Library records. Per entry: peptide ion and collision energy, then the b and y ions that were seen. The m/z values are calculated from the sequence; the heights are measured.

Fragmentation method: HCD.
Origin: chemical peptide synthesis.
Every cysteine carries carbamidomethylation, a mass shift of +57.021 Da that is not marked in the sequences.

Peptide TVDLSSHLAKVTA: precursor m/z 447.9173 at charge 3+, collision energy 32
```
(191.103 52) y2
(201.123 100) b2
(290.171 5) y3
(316.150 12) b3
(370.227 12) y7 2+
(413.743 8) y8 2+
(418.266 8) y4
(457.259 12) y9 2+
(489.303 12) y5
(513.801 10) y10 2+
(526.790 8) b10 2+
(571.314 30) y11 2+
(602.387 5) y6
(620.848 2) y12 2+
(739.446 5) y7
(826.478 2) y8
(853.441 5) b8
(913.510 5) y9
```

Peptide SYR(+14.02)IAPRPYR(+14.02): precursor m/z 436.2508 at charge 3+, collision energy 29
```
(189.135 26) y1
(211.113 2) b3 2+
(225.129 9) y3 2+
(251.103 10) b2
(303.174 4) b5 2+
(351.700 13) b6 2+
(352.198 15) y2
(387.224 21) y6 2+
(421.219 16) b3
(429.751 38) b7 2+
(443.767 100) y7 2+
(449.251 73) y3
(534.303 18) b4
(559.809 11) b9 2+
(605.352 48) y4
```

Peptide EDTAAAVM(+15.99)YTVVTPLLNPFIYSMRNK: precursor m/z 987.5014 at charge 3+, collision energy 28
```
(147.113 23) y1
(245.077 26) b2
(261.156 13) y2
(346.124 23) b3
(417.162 26) b4
(488.199 29) b5
(559.236 52) b6
(578.303 35) y9 2+
(635.329 42) y5
(658.304 29) b7
(796.935 94) y13 2+
(798.393 52) y6
(847.458 45) y14 2+
(946.527 19) y16 2+
(997.051 26) y17 2+
(1058.545 16) y8
(1078.582 42) y18 2+
(1152.100 39) y19 2+
(1155.598 100) y9
(1201.634 39) y20 2+
(1237.153 32) y21 2+
(1269.641 55) y10
(1272.671 19) y22 2+
(1358.714 16) y24 2+
(1382.725 16) y11
(1592.862 74) y13
(1693.909 23) y14
(1792.978 19) y15
```

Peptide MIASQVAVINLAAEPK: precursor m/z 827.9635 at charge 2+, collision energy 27
```
(147.113 1) y1
(244.166 20) y2
(245.132 32) b2
(316.169 19) b3
(373.208 5) y3
(403.201 6) b4
(444.245 8) y4
(515.282 9) y5
(531.260 10) b5
(628.366 4) y6
(630.328 12) b6
(701.365 7) b7
(742.409 21) y7
(800.433 7) b8
(855.493 41) y8
(913.518 2) b9
(954.562 34) y9
(1025.599 100) y10
(1124.667 48) y11
(1140.645 2) b11
(1252.726 15) y12
(1339.758 21) y13
(1410.795 24) y14
```

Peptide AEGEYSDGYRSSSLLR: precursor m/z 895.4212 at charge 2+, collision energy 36
```
(175.119 38) y1
(201.087 15) b2
(258.108 13) b3
(288.203 2) y2
(387.151 7) b4
(488.319 2) y4
(519.788 100) y9 2+
(575.351 5) y5
(577.302 3) y10 2+
(662.383 13) y6
(702.349 15) y12 2+
(795.381 23) y14 2+
```

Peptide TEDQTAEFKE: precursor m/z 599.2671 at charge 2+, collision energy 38
```
(148.060 13) y1
(231.098 100) b2
(276.155 76) y2
(346.124 26) b3
(423.224 45) y3
(474.183 4) b4
(552.266 12) y4
(575.231 2) b5
(623.304 14) y5
(646.268 1) b6
(724.351 14) y6
(852.410 4) y7
(967.437 18) y8
(1096.479 2) y9
```

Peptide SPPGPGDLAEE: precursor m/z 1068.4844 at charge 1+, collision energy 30
```
(185.092 18) b2
(282.145 8) b3
(339.166 5) b4
(436.219 3) b5
(493.241 4) b6
(608.267 12) b7
(721.352 18) b8
(730.325 33) y7
(787.347 13) y8
(792.389 14) b9
(884.400 100) y9
(921.431 12) b10
(981.452 55) y10
```

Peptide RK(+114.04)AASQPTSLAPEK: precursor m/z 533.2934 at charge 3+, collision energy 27
```
(147.113 3) y1
(187.108 1) y3 2+
(271.164 9) b4 2+
(276.155 1) y2
(314.680 12) b5 2+
(373.208 28) y3
(378.709 27) b6 2+
(421.735 77) y8 2+
(427.236 5) b7 2+
(444.245 13) y4
(477.759 6) b8 2+
(521.275 5) b9 2+
(541.320 25) b4
(557.329 8) y5
(577.817 2) b10 2+
(613.336 5) b11 2+
(628.353 16) b5
(644.361 31) y6
(726.384 7) b13 2+
(745.409 20) y7
(756.411 69) b6
(842.462 100) y8
(954.512 2) b8
```

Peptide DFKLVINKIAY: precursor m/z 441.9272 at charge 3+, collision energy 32
```
(182.081 56) y1
(253.118 14) y2
(263.103 9) b2
(361.216 2) y6 2+
(366.202 3) y3
(391.198 26) b3
(494.297 18) y4
(504.282 100) b4
(531.340 5) y9 2+
(536.332 1) b9 2+
(603.350 80) b5
(608.340 45) y5
(716.434 5) b6
(721.424 8) y6
(820.493 1) y7
(830.477 2) b7
```

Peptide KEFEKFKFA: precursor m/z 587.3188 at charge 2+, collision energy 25
```
(237.123 35) y2
(258.145 6) b2
(365.218 8) y3
(405.213 5) b3
(458.750 2) y7 2+
(469.261 33) b7 2+
(512.287 5) y4
(523.271 10) y8 2+
(542.795 100) b8 2+
(640.382 9) y5
(662.351 10) b5
(769.424 7) y6
(809.419 16) b6
(916.493 37) y7
(937.514 32) b7
(1045.535 37) y8
(1084.583 3) b8
```